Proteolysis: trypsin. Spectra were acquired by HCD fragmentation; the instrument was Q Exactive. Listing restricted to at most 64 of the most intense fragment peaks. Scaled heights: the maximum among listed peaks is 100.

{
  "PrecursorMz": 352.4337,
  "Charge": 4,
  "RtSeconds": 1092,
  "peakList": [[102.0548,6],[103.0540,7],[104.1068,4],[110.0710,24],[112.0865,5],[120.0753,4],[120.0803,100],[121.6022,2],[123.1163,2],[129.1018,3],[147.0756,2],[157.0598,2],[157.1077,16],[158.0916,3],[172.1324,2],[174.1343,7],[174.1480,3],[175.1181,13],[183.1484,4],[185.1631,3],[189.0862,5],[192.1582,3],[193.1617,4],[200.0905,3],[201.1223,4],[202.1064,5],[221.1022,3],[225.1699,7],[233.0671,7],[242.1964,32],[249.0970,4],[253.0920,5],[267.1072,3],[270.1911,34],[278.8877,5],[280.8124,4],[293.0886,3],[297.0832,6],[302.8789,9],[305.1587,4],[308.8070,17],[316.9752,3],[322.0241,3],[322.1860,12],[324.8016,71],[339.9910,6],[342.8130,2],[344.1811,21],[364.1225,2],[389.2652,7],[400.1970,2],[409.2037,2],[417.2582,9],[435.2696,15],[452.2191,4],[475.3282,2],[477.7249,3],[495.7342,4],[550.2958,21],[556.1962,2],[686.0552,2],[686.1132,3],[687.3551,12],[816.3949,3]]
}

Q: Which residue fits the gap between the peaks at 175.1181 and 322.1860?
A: For a gap of 147.0679, the match is phenylalanine (F), with residue mass 147.0684.

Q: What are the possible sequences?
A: RIFSSEHDIFR [very high, 99%]

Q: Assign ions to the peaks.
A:
175.1181	y1
322.1860	y2
435.2696	y3
550.2958	y4
687.3551	y5
344.1811	y5(2+)
816.3949	y6
452.2191	y7(2+)
495.7342	y8(2+)
270.1911	b2
417.2582	b3
157.1077	y1-H2O
158.0916	y1-NH3
305.1587	y2-NH3
477.7249	b8-H2O(2+)
242.1964	a2
389.2652	a3
249.0970	int. EH-H2O
253.0920	int. HD
267.1072	int. EH
102.0548	immonium E
110.0710	immonium H
112.0865	immonium R-NH3
120.0803	immonium F

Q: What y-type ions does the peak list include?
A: y1, y2, y3, y4, y5, y6, y7 and y8.

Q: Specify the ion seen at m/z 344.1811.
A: You are looking at y5(2+) at m/z 344.1811, which corresponds to the last 5 residues (HDIFR), charge 2+.

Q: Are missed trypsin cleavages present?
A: Yes, 1; the enzyme did not cut after R1.